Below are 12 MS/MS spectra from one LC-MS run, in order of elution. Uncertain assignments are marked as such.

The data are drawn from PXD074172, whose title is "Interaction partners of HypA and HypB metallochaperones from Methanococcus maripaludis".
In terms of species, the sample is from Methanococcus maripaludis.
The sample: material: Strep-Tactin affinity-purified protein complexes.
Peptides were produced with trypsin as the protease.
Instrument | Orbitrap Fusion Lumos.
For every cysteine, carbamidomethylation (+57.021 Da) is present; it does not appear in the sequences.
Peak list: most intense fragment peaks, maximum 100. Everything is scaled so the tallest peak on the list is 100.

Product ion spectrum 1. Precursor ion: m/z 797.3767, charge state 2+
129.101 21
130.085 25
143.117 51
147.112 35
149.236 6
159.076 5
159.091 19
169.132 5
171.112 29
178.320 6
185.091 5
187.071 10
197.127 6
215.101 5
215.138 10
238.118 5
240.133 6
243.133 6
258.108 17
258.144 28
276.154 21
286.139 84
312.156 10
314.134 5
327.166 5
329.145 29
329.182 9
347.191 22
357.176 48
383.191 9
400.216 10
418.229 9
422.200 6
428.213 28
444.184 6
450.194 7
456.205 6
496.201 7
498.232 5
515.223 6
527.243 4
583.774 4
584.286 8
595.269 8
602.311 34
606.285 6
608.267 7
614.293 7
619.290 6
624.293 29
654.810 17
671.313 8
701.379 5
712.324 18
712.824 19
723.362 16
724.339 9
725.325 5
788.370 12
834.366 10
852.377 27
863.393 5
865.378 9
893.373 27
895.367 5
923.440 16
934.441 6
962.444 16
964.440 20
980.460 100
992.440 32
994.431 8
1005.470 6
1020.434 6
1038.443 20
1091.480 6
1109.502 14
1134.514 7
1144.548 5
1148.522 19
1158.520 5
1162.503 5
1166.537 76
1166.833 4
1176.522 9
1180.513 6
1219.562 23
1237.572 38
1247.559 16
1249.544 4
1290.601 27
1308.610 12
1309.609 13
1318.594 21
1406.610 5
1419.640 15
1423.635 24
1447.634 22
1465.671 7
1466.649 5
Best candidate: AVDAAWGAEVPSAAEK with a sodium ion in place of a proton (+21.982 Da); the site is not settled
Estimated probability: 0.90
Explained peaks: y1-H2O 129.101 | y1-NH3 130.085 | a2 143.117 | y1 147.112 | int. SA 159.076 | immonium W 159.091 | int. VP-CO 169.132 | b2 171.112 | int. PS 185.091 | int. DA 187.071 | int. VP 197.127 | int. VD 215.101 | int. DAA 258.108 | a3 258.144 | y2 276.154 | b3 286.139 | int. PSAA 327.166 | y3-H2O 329.182 | y3 347.191 | b4 357.176 | y4-H2O 400.216 | y4 418.229 | b5 428.213 | int. DAAW 444.184 | int. PSAAE 456.205 | y11++ 583.774 | y6 602.311 | b6 614.293 | y12++ 619.290 | y13++ 654.810 | b7 671.313 | y7 701.379 | y14++ 712.324 | y14++ 13C 712.824 | b8-H2O 724.339 | precursor-H2O++ 788.370 | a9 865.378 | b9 893.373 | y9 923.440 | y10-H2O 962.444 | a10 964.440 | y10 980.460 | b10 992.440 | y11-H2O 1148.522 | b12-H2O 1158.520 | y11 1166.537 | b12 1176.522 | y12-H2O 1219.562 | y12 1237.572 | b13 1247.559 | y13-H2O 1290.601 | y13 1308.610 | y13 13C 1309.609 | b14 1318.594 | y14-NH3 1406.610 | a15 1419.640 | y14 1423.635 | b15 1447.634

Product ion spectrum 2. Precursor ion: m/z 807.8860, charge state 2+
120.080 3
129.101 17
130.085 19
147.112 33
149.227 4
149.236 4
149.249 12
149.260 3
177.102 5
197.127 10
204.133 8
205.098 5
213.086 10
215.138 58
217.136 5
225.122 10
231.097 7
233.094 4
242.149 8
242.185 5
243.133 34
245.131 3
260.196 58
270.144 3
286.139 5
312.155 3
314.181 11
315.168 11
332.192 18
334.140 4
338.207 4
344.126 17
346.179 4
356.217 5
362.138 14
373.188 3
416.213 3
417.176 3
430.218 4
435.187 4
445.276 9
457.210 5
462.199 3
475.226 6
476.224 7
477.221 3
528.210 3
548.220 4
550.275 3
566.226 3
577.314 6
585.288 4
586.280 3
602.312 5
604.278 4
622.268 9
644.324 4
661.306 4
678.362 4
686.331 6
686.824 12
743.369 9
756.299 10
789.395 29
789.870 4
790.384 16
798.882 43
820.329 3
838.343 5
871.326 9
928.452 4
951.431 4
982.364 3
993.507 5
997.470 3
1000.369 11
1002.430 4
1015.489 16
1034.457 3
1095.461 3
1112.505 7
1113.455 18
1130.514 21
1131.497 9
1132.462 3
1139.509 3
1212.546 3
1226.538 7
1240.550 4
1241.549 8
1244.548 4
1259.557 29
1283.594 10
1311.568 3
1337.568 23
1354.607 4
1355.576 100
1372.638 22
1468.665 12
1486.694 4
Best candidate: ELLEDSEITSTDIK + a sodium ion in place of a proton (+21.982 Da) (site open)
Estimated probability: 0.90
Explained peaks: y1-H2O 129.101 | y1-NH3 130.085 | y1 147.112 | a2 215.138 | b2-H2O 225.122 | y2-H2O 242.185 | b2 243.133 | y2 260.196 | b3-H2O 338.207 | b3 356.217 | y12++ 686.824 | y13++ 743.369 | precursor-H2O++ 798.882 | b7-H2O 820.329 | b7 838.343 | y8 928.452 | b8 951.431 | y9-H2O 997.470 | y9 1015.489 | b9-H2O 1034.457 | y10-H2O 1112.505 | y10 1130.514 | b10 1139.509 | b11 1240.550 | y11-H2O 1241.549 | y11 1259.557 | b12-H2O 1337.568 | b12 1355.576 | y12 1372.638 | b13 1468.665

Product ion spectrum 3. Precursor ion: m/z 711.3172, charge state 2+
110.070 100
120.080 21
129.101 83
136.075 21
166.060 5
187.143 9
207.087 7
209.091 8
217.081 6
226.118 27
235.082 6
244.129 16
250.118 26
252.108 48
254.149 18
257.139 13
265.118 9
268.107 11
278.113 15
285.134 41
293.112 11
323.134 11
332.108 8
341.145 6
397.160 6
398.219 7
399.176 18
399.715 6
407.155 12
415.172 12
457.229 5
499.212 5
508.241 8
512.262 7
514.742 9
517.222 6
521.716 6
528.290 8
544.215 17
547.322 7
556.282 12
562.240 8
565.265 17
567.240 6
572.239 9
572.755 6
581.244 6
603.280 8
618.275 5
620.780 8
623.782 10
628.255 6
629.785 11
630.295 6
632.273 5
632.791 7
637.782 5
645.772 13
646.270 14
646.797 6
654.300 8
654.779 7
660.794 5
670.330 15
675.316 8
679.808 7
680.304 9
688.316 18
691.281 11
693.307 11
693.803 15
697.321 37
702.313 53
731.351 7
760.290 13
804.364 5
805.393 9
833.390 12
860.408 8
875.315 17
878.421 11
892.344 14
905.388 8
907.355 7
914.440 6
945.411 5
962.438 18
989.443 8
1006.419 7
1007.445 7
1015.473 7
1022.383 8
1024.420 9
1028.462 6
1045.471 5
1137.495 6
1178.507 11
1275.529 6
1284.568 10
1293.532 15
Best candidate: no confident match

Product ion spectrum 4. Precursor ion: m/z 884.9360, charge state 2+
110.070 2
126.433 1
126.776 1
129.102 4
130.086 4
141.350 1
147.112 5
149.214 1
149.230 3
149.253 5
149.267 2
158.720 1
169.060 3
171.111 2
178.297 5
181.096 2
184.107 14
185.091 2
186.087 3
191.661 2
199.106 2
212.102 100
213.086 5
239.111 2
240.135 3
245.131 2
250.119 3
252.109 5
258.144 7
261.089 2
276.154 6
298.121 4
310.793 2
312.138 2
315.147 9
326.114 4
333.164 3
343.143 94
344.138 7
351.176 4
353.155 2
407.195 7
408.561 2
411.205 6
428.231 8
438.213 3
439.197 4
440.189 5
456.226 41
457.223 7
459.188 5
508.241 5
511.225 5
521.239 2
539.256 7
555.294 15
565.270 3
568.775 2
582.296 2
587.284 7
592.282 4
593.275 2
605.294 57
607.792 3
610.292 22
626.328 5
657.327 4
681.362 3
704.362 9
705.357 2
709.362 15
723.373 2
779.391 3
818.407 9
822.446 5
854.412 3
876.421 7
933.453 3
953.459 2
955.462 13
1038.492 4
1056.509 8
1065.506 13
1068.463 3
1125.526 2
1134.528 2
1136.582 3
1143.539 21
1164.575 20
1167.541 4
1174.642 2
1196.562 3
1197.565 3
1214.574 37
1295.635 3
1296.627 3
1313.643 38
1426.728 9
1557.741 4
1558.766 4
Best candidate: [Delta:H(2)C(2)]-ANMIVASTHNVPTMEK
Estimated probability: 0.85
Explained intensity: 79%
Explained peaks: immonium H 110.070 | y1-H2O 129.102 | y1-NH3 130.086 | y1 147.112 | int. VA 171.111 | int. PT-H2O 181.096 | a2 184.107 | int. PT 199.106 | b2 212.102 | int. TH 239.111 | int. MI 245.131 | int. HN 252.109 | y2-H2O 258.144 | int. ME 261.089 | y2 276.154 | a3 315.147 | b3-NH3 326.114 | b3 343.143 | int. HNV 351.176 | int. THN 353.155 | y3 407.195 | a4 428.231 | b4-H2O 438.213 | b4-NH3 439.197 | int. STHN 440.189 | b4 456.226 | int. PTME 459.188 | y4 508.241 | b5 555.294 | y5-H2O 587.284 | y5 605.294 | y11++ 607.792 | b6 626.328 | y12++ 657.327 | y6 704.362 | y13-NH3++ 705.357 | y14++ 779.391 | y7 818.407 | precursor-NH3++ 876.421 | b9-H2O 933.453 | y8 955.462 | y9-H2O 1038.492 | y9 1056.509 | b10 1065.506 | y10-H2O 1125.526 | a11 1136.582 | y10 1143.539 | b11 1164.575 | y11-H2O 1196.562 | y11-H2O 13C 1197.565 | y11 1214.574 | y12-H2O 1295.635 | y12-NH3 1296.627 | y12 1313.643 | y13 1426.728

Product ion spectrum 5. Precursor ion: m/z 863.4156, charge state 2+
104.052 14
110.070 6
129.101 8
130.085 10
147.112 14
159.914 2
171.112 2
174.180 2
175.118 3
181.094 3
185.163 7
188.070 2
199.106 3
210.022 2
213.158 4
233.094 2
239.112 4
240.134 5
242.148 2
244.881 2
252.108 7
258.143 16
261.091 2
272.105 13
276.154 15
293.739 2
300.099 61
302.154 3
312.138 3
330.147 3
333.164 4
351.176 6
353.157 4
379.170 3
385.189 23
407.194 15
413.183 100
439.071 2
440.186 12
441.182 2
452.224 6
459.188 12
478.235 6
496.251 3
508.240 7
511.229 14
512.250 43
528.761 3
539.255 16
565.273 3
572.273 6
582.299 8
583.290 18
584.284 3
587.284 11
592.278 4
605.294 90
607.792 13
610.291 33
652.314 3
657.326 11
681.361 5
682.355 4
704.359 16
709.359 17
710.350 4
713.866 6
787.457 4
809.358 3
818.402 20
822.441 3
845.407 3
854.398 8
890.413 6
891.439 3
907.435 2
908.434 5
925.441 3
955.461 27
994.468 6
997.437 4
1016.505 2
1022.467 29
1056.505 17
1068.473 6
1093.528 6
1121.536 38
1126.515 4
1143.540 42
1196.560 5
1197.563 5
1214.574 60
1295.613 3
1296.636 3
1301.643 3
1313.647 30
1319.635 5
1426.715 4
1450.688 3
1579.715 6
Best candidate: AN[Ammonia-loss]MIVASTHNVPTMEK
Estimated probability: 0.70
Explained peaks: immonium M 104.052 | immonium H 110.070 | y1-H2O 129.101 | y1-NH3 130.085 | y1 147.112 | int. VA 171.112 | int. PT-H2O 181.094 | int. IV-CO 185.163 | int. PT 199.106 | int. IV 213.158 | int. TM 233.094 | int. TH 239.112 | int. HN 252.108 | y2-H2O 258.143 | int. ME 261.091 | a3 272.105 | y2 276.154 | b3 300.099 | int. PTM-H2O 312.138 | int. PTM 330.147 | int. HNV 351.176 | int. THN 353.157 | a4 385.189 | y3 407.194 | b4 413.183 | int. STHN 440.186 | int. THNV 452.224 | int. PTME 459.188 | y8++ 478.235 | y4 508.240 | b5 512.250 | y9++ 528.761 | b6-H2O 565.273 | y10++ 572.273 | b6 583.290 | y5-H2O 587.284 | y5 605.294 | y11++ 607.792 | b7-H2O 652.314 | y12++ 657.326 | y6 704.359 | y13++ 713.866 | y7 818.402 | b9-H2O 890.413 | y8 955.461 | a10 994.468 | b10 1022.467 | y9 1056.505 | b11 1121.536 | y10-NH3 1126.515 | y10 1143.540 | y11-H2O 1196.560 | y11-H2O 13C 1197.563 | y11 1214.574 | y12 1313.647 | b13 1319.635 | y13 1426.715 | b15 1579.715

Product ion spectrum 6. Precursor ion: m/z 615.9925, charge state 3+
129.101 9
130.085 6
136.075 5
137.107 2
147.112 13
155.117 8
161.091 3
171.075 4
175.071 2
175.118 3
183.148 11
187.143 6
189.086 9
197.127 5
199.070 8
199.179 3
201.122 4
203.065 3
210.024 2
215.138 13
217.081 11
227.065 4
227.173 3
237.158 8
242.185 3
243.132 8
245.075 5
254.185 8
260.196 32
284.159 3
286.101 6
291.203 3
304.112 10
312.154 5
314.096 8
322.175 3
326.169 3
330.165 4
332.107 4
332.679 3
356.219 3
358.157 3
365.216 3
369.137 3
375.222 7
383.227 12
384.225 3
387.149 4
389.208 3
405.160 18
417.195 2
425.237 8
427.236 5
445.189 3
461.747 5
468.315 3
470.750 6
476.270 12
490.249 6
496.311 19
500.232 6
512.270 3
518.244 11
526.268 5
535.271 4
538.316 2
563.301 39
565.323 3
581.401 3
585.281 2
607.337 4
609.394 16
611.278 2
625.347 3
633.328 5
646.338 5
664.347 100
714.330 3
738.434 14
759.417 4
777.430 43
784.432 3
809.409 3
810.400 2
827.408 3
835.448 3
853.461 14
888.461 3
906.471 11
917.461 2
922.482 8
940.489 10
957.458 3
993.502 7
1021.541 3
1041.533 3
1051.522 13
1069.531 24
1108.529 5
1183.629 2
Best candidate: [Delta:H(2)C(2)]-VKELLEDSEITSTDIK
Estimated probability: 0.85
Explained intensity: 83%
Explained peaks: y1-H2O 129.101 | y1-NH3 130.085 | y1 147.112 | int. TS-CO 161.091 | int. TS-H2O 171.075 | int. DS-CO 175.071 | int. IT-CO 187.143 | int. TS 189.086 | int. IT-H2O 197.127 | int. SE-H2O 199.070 | int. LL-CO 199.179 | int. DS 203.065 | int. IT 215.138 | int. SE 217.081 | int. ED-H2O 227.065 | int. LL 227.173 | b2-NH3 237.158 | y2-H2O 242.185 | int. EL 243.132 | int. ED 245.075 | b2 254.185 | y2 260.196 | int. STD-H2O 286.101 | int. STD 304.112 | int. SEI-H2O 312.154 | int. EDS-H2O 314.096 | int. SEI 330.165 | int. EDS 332.107 | y6++ 332.679 | int. LED 358.157 | b3-H2O 365.216 | y3 375.222 | b3 383.227 | int. TSTD 405.160 | int. STDI 417.195 | b7++ 427.236 | int. LEDS 445.189 | b8-H2O++ 461.747 | a4 468.315 | b8++ 470.750 | y4 476.270 | b4 496.311 | b9-H2O++ 526.268 | b9++ 535.271 | y5 563.301 | a5 581.401 | b5 609.394 | b11-H2O++ 633.328 | y6-H2O 646.338 | y6 664.347 | b6 738.434 | y7-H2O 759.417 | y7 777.430 | b7-H2O 835.448 | b7 853.461 | y8-H2O 888.461 | y8 906.471 | b8-H2O 922.482 | b8 940.489 | y9 993.502 | a9 1041.533 | b9-H2O 1051.522 | b9 1069.531 | y10 1108.529

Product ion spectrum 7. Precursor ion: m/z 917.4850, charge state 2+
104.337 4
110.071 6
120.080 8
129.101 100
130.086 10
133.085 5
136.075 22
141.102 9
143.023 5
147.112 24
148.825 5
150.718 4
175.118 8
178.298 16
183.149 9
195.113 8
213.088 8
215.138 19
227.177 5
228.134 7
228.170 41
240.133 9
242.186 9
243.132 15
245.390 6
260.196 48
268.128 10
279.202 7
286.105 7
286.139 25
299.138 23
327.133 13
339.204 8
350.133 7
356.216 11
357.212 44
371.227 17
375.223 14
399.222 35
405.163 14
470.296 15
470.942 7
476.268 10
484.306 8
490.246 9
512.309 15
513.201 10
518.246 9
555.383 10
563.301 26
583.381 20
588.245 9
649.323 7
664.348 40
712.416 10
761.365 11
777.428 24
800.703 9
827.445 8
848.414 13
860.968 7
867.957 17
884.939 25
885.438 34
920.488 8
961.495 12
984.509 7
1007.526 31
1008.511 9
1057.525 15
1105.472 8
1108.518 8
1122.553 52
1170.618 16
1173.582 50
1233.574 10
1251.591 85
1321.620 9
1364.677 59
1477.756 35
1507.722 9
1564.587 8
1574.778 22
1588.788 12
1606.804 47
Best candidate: VKELLEDSE[Methyl]ITSTDIK
Estimated probability: 0.90
Explained intensity: 63%
Explained peaks: y1-H2O 129.101 | y1-NH3 130.086 | y1 147.112 | int. IT 215.138 | int. LL 227.177 | b2 228.170 | y2-H2O 242.186 | int. EL 243.132 | y2 260.196 | b3-H2O 339.204 | int. ELL 356.216 | b3 357.212 | int. KEL 371.227 | y3 375.223 | int. TSTD 405.163 | b4 470.296 | y4 476.268 | a5 555.383 | y5 563.301 | b5 583.381 | y6 664.348 | b6 712.416 | y7 777.428 | b7 827.445 | y15++ 867.957 | y8 920.488 | y9 1007.526 | b9 1057.525 | y10 1122.553 | b10 1170.618 | y11-H2O 1233.574 | y11 1251.591 | y12 1364.677 | y13 1477.756 | b14 1574.778 | y14-H2O 1588.788 | y14 1606.804

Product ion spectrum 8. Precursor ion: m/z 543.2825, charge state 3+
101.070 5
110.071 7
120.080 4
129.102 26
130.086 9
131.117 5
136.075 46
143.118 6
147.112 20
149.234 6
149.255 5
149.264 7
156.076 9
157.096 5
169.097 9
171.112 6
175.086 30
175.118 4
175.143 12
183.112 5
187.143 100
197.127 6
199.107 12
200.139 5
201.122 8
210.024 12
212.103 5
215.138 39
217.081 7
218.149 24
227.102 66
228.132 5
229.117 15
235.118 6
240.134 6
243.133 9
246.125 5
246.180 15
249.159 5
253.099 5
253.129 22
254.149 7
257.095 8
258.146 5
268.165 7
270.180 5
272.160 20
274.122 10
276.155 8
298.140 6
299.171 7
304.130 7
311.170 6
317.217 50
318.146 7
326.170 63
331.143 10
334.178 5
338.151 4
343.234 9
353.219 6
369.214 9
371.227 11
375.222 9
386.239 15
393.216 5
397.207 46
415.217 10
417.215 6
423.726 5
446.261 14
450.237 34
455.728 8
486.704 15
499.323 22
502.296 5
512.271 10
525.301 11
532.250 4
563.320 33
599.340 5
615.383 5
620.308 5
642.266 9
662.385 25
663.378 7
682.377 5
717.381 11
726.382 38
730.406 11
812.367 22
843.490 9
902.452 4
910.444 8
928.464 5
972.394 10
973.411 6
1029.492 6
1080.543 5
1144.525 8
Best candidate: TLGVIDTW[Oxidation]YLGM[Oxidation]VK
Estimated probability: 0.90
Explained intensity: 41%
Explained peaks: y1-H2O 129.102 | y1-NH3 130.086 | immonium Y 136.075 | y1 147.112 | a2 187.143 | b2-H2O 197.127 | b2 215.138 | y2 246.180 | b3-H2O 254.149 | int. LGV 270.180 | b3 272.160 | int. GM[Oxidation]V 304.130 | int. LGM[Oxidation] 318.146 | int. YLG 334.178 | a4 343.234 | b4-H2O 353.219 | b4 371.227 | y4-CH4SO 386.239 | y3 393.216 | int. LGM[Oxidation]V 417.215 | y4 450.237 | y5-CH4SO 499.323 | y5 563.320 | b6 599.340 | y10-H2O++ 620.308 | y6-CH4SO 662.385 | b7-H2O 682.377 | y6 726.382 | b8 902.452 | y7 928.464 | y9 1144.525

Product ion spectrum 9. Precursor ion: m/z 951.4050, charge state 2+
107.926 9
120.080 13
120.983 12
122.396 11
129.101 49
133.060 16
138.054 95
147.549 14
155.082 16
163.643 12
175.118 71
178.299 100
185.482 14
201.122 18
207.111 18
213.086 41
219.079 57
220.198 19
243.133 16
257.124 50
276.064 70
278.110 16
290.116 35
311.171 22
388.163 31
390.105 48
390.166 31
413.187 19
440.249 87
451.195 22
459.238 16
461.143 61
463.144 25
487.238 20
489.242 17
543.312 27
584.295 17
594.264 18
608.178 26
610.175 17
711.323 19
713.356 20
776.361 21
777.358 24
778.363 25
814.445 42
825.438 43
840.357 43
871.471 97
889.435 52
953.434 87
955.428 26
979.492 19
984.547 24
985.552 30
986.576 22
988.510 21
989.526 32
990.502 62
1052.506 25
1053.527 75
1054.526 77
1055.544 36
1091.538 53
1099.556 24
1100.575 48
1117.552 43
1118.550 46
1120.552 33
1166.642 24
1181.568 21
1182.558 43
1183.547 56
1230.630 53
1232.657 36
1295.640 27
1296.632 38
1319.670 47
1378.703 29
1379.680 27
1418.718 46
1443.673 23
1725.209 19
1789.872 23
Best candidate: DCNAM[Oxidation]LEVLEMLM[Dioxidation]ER
Estimated probability: 0.45
Competing matches: DCNAM[Oxidation]LEVLEM[Dioxidation]LMER - 0.45
These differ only in where the modification sits.
Explained peaks (best match): y1 175.118 | b2 276.064 | b3 390.105 | b4 461.143 | b5 608.178 | y6 840.357 | y7 953.434 | y8 1052.506

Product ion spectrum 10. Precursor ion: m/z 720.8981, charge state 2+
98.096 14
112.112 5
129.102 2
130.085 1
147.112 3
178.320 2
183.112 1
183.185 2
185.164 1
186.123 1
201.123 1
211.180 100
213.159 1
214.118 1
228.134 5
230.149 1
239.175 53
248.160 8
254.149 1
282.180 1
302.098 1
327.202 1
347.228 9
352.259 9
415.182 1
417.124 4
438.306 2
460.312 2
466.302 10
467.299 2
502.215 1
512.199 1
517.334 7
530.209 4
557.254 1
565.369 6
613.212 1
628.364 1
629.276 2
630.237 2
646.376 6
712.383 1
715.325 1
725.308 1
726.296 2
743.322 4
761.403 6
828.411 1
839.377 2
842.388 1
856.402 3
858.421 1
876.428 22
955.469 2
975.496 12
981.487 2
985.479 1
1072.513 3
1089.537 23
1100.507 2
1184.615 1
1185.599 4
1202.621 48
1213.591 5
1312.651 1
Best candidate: [Delta:H(2)C(2)]-LVLNVDDEGIVTK
Estimated probability: 0.70
Explained peaks: a1 112.112 | y1-H2O 129.102 | y1-NH3 130.085 | y1 147.112 | int. VT-H2O 183.112 | int. VL-CO 185.164 | int. NV-CO 186.123 | int. VT 201.123 | a2 211.180 | int. VL 213.159 | int. NV 214.118 | int. LN 228.134 | y2-H2O 230.149 | b2 239.175 | y2 248.160 | int. DEG 302.098 | int. VLN 327.202 | y3 347.228 | b3 352.259 | int. DEGI 415.182 | int. DDEG 417.124 | a4 438.306 | y4 460.312 | b4 466.302 | y5 517.334 | b5 565.369 | y6-H2O 628.364 | y6 646.376 | precursor-NH3++ 712.383 | y7 761.403 | y8-H2O 858.421 | y8 876.428 | y9 975.496 | b9 981.487 | y10-NH3 1072.513 | y10 1089.537 | y11-H2O 1184.615 | y11-NH3 1185.599 | y11 1202.621

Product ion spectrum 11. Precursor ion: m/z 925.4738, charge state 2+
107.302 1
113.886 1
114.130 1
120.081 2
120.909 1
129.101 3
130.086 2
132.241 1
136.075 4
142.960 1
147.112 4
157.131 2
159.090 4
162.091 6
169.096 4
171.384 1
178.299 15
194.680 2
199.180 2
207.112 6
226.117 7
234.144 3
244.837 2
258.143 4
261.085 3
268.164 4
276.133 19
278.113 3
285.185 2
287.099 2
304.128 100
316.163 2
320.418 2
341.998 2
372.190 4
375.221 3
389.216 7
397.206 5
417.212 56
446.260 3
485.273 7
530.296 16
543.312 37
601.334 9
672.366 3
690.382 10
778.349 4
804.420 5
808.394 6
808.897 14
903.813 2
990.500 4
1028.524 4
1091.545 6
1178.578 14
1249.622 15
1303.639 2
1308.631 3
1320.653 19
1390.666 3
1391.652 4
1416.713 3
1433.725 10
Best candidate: [Delta:H(2)C(2)]-YNIIAASTWNFPAVEK
Estimated probability: 0.90
Explained intensity: 79%
Explained peaks: immonium F 120.081 | y1-H2O 129.101 | y1-NH3 130.086 | immonium Y 136.075 | y1 147.112 | immonium W 159.090 | a1 162.091 | int. PA 169.096 | y2-H2O 258.143 | int. PAV 268.164 | a2 276.133 | b2-NH3 287.099 | b2 304.128 | int. FPA 316.163 | y3 375.221 | a3 389.216 | int. PAVE 397.206 | b3 417.212 | y4 446.260 | b4 530.296 | y5 543.312 | b5 601.334 | b6 672.366 | y6 690.382 | y7 804.420 | y8 990.500 | b9-H2O 1028.524 | y9 1091.545 | y10 1178.578 | y11 1249.622 | y12-NH3 1303.639 | y12 1320.653 | y13-NH3 1416.713 | y13 1433.725

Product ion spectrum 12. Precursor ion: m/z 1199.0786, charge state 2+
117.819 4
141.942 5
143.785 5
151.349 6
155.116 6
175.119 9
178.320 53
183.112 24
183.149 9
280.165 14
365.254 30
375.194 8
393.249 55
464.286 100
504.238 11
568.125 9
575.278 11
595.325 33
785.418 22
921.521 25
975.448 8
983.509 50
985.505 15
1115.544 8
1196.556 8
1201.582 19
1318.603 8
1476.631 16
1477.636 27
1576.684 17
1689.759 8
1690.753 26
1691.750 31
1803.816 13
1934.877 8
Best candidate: [Delta:H(2)C(2)]-VGPLAMLNVCDSMPTPLAEEAR
Estimated probability: 0.90
Explained intensity: 67%
Explained peaks: a2 155.116 | y1 175.119 | b2 183.112 | b3 280.165 | a4 365.254 | y3 375.194 | b4 393.249 | b5 464.286 | y4 504.238 | y5 575.278 | b6 595.325 | y7 785.418 | b9 921.521 | y9 983.509 | y11 1201.582 | y13 1476.631 | y13 13C 1477.636 | y15 1689.759